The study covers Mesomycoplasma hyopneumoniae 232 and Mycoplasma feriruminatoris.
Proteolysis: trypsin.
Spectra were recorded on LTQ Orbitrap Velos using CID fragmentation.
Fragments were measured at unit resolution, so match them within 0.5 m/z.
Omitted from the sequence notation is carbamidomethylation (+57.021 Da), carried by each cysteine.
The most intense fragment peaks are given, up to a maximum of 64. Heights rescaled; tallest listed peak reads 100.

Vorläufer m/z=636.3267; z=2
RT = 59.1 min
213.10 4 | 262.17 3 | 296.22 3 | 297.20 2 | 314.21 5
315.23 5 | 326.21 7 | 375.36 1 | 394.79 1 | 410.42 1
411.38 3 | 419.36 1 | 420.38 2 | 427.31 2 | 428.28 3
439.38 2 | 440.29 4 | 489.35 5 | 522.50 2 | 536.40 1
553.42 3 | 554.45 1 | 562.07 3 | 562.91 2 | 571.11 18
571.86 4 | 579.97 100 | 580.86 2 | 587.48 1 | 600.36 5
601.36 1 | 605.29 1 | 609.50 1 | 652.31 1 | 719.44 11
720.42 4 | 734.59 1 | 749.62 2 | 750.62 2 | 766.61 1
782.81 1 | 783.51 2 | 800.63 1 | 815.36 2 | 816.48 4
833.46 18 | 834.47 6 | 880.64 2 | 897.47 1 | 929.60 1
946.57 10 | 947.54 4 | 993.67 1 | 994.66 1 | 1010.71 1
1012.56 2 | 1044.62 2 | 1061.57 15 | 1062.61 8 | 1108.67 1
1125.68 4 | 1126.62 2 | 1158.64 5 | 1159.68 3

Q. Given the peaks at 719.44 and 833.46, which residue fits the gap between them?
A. Observed difference: 114.02. Matching residue: asparagine (N). Residue mass: 114.04.

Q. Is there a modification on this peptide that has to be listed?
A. No, none.

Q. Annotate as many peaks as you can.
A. 262.17 = y2 +DK; 489.35 = y4 +NL; 719.44 = y6 +TE; 833.46 = y7 +N; 946.57 = y8 +L; 1061.57 = y9 +D; 1158.64 = y10 +P; 579.97 = y10++; 326.21 = b3 +LPD; 553.42 = b5 +LN; 1125.68 = b10; 600.36 = y5-H2O; 815.36 = y7-H2O; 816.48 = y7-NH3; 571.11 = y10-H2O++; 411.38 = a4; 554.45 = b5 isotope; 720.42 = y6 isotope; 834.47 = y7 isotope; 947.54 = y8 isotope; 1062.61 = y9 isotope; 1126.62 = b10 isotope; 1159.68 = y10 isotope

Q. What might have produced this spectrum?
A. LPDLNTENLDK
Confidence in the match: confident

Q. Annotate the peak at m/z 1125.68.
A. The m/z 1125.68 peak is b10, meaning the first 10 residues (LPDLNTENLD), charge 1+.

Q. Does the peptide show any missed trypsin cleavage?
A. The peptide contains none.